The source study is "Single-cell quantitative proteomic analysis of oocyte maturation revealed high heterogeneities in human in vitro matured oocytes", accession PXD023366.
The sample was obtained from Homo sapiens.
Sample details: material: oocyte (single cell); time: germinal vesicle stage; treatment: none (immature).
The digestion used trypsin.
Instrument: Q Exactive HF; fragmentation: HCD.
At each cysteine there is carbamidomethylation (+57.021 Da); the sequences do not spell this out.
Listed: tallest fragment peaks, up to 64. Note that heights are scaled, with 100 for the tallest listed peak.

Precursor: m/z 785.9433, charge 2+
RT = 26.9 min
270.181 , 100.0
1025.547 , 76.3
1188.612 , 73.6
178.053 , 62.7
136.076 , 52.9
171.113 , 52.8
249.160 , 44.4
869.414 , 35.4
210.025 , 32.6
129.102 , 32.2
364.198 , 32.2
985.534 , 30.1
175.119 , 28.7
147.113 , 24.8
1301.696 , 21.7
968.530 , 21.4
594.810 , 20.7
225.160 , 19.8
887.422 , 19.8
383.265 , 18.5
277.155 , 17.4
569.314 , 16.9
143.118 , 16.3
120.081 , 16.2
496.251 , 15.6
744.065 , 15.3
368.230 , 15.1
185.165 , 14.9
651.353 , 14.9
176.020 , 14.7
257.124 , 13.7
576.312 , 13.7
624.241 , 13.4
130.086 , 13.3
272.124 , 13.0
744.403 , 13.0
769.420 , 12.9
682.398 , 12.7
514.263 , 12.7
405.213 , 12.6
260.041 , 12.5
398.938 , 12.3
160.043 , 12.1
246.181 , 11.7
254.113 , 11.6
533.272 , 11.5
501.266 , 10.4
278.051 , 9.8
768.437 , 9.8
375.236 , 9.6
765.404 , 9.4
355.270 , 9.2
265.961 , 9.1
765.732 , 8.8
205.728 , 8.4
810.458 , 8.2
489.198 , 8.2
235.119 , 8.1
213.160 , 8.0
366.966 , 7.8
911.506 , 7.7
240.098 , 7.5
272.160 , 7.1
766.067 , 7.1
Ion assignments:
175.119	y(1) +R
375.236	y(3) +SI
569.314	y(5) +GH
682.398	y(6) +L
810.458	y(7) +Q
911.506	y(8) +T
968.530	y(9) +G
1025.547	y(10) +G
1188.612	y(11) +Y
594.810	y(11)²⁺
1301.696	y(12) +I
651.353	y(12)²⁺
171.113	b(2) +AV
270.181	b(3) +V
383.265	b(4) +I
985.534	b(10)-NH3
143.118	a(2)
355.270	a(4)
185.165	internal-VI-CO
213.160	internal-VI
249.160	internal-IY-CO
277.155	internal-IY
136.076	imm(Y)
Interpretation: AVVIYGGTQLGHSIR - 0.99
Molecular formula: C70H115N21O20
Calculated mass: 1569.8627 Da
Mass error: +5.9 ppm
Explained intensity: 51%
Cleavages seen: 11 of 14
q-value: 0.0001
Measured neutral mass: 1569.872 Da
Residues the ladder does not order: A1-V2, G11-H12, S13-I14